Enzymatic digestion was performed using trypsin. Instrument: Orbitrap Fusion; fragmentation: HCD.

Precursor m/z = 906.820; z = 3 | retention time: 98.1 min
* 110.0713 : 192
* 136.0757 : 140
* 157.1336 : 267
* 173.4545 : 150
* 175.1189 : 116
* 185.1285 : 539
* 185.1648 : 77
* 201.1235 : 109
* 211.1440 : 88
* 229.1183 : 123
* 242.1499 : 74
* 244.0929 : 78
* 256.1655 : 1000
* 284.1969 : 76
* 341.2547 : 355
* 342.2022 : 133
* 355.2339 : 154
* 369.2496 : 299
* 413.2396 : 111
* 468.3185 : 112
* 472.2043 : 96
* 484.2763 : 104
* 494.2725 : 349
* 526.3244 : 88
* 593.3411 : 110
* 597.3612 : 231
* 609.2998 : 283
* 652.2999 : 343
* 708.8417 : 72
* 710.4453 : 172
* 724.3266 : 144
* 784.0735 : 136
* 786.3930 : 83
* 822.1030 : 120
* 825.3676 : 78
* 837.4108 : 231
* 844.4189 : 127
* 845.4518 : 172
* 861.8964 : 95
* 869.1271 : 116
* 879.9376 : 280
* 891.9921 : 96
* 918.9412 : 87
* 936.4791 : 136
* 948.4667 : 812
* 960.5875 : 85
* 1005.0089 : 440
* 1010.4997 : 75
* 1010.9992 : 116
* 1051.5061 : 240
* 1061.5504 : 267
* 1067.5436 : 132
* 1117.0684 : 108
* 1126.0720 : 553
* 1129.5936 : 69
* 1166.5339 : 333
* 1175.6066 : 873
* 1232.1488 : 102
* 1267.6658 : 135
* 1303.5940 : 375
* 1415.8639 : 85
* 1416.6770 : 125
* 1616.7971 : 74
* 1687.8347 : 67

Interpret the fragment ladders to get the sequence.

From precursor m/z 906.820 and charge 3+, the neutral mass comes to 2717.438 Da.

The y ladder begins at 19.018 (water plus a proton) and is read from the C-terminus:
y1 175.1189: +156.1011 = R
y ion 494.2725: +319.1536 = a gap (could be R + Y, in either order)
y ion 609.2998: +115.0273 = D
y ion 724.3266: +115.0268 = D
y ion 837.4108: +113.0842 = L/I
y ion 936.4791: +99.0683 = V
y ion 1051.5061: +115.0270 = D
y ion 1166.5339: +115.0278 = D
y ion 1303.5940: +137.0601 = H
y ion 1416.6770: +113.0830 = L/I
y ion 1616.7971: +200.1201 = a gap (could be L/I + S, or T + V, in either order)
y ion 1687.8347: +71.0376 = A
Final y -> MH+: 1030.61 = an unread stretch

b ladder, starting at 1.007 for a proton, read from the N-terminus:
b2 185.1285: +184.1212 = a gap (could be A + L/I, in either order)
b3 256.1655: +71.0370 = A
b4 369.2496: +113.0841 = L/I
b5 468.3185: +99.0689 = V
b6 597.3612: +129.0427 = E
b7 710.4453: +113.0841 = L/I
b9 960.5875: +250.1422 = a gap (could be H + L/I, in either order)
b ion 1415.8639: +455.2764 = an unread stretch

The complement of y 1687.8347 lies 71.03 from b 960.5875: A

So far the sequence reads (184.1212 Da)ALVEL(250.1422 Da)AA(200.1201 Da)LHDDVLDD(319.1536 Da)R, with masses in place of the unread parts. Mass does not tell L from I, so L stands for either.

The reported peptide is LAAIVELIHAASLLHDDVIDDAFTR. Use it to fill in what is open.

184.1212 = LA (calculated 184.121)
250.1422 = IH (calculated 250.143)
200.1201 = SL (calculated 200.116)
319.1536 = AFT (calculated 319.153)
Whole peptide: calculated 2717.439 Da, measured 2717.438.

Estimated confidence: 0.99
Labelled peaks: 175.1189: y_1; 494.2725: y_4; 609.2998: y_5; 724.3266: y_6; 837.4108: y_7; 936.4791: y_8; 1051.5061: y_9; 1166.5339: y_10; 1303.5940: y_11; 652.2999: y_11++; 1416.6770: y_12; 708.8417: y_12++; 1616.7971: y_14; 1687.8347: y_15; 844.4189: y_15++; 879.9376: y_16++; 948.4667: y_17++; 1005.0089: y_18++; 1061.5504: y_19++; 1126.0720: y_20++; 1175.6066: y_21++; 1232.1488: y_22++; 1267.6658: y_23++; 845.4518: y_23+++; 869.1271: y_24+++; 185.1285: b_2; 256.1655: b_3; 369.2496: b_4; 468.3185: b_5; 597.3612: b_6; 710.4453: b_7; 960.5875: b_9; 1415.8639: b_14; 891.9921: b_17++; 1117.0684: y_20-H2O++; 157.1336: a_2; 341.2547: a_4; 201.1235: internal SL; 229.1183: internal VE; 284.1969: internal AIV; 342.2022: internal IVE; 355.2339: internal AAIV; 413.2396: internal AIVE; 110.0713: immonium H